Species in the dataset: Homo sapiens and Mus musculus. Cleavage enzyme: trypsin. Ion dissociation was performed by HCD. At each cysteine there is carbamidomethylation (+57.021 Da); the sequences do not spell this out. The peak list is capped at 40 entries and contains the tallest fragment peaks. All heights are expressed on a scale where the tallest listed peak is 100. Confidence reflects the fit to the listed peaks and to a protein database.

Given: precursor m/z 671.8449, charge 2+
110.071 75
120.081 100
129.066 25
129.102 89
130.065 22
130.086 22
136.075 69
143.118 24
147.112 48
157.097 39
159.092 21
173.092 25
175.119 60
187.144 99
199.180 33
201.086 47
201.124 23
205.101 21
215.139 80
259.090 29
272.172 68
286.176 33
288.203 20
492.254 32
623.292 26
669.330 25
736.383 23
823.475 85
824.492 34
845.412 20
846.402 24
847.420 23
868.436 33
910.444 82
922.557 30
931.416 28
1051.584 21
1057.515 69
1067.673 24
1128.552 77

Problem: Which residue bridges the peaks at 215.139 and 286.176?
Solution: The match is alanine (A): gap 71.037, residue mass 71.037.

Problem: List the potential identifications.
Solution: TLAFSSIMPGYR, 0.99

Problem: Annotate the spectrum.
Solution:
175.12: y1
492.25: y4
623.29: y5
736.38: y6
910.44: y8
1057.52: y9
1128.55: y10
215.14: b2
286.18: b3
187.14: a2
201.12: int. SI
120.08: imm F
136.08: imm Y

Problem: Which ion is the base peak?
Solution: The signal at m/z 120.081 corresponds to imm F, namely the immonium ion of phenylalanine.

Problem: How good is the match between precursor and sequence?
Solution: Calc. m/z 671.8448, error +0.1 ppm.

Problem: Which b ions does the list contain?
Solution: b2 and b3.

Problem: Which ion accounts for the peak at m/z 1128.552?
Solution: Ion y10 is the peak at m/z 1128.552: the last 10 residues (AFSSIMPGYR), charge 1+.